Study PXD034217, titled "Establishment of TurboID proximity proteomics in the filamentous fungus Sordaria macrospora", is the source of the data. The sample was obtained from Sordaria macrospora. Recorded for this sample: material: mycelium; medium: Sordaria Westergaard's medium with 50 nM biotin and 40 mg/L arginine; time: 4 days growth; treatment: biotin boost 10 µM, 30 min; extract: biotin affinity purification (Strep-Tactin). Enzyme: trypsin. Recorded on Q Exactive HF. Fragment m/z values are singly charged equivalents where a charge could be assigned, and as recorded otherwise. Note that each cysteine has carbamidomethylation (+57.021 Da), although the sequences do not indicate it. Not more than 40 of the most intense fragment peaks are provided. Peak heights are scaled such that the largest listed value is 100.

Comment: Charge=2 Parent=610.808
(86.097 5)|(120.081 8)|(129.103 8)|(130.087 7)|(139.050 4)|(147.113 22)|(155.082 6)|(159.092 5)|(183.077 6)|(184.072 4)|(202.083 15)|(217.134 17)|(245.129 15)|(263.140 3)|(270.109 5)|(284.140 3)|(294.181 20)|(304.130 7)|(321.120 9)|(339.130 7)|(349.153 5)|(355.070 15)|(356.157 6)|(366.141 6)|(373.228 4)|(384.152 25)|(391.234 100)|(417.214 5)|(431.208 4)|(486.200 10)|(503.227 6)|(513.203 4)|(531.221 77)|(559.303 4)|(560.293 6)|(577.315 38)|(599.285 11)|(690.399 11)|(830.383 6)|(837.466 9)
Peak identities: immonium L/I 86.097, immonium F 120.081, y1-H2O 129.103, y1-NH3 130.087, y1 147.113, a2 155.082, immonium W 159.092, b2 183.077, int SN-H2O 184.072, int SN 202.083, int PF-CO 217.134, int PF 245.129, b3 270.109, int WP 284.140, y2 294.181, int SNF 349.153, a4 356.157, b4-H2O 366.141, b4 384.152, y3 391.234, int WPF 431.208, a5 503.227, b5 531.221, y4-H2O 559.303, y4-NH3 560.293, y4 577.315, y5 690.399, b7 830.383, y6 837.466
Candidate: [Gln->pyro-Glu]-QASNFLWPFK (99%)
Molecular formula: C61H81N13O14 | Calculated monoisotopic mass: 1219.6026 Da | Intensity explained: 85% | Bond coverage: 8 of 9 | Observed mass: 1219.601 Da | Order taken from the database: Q1-A2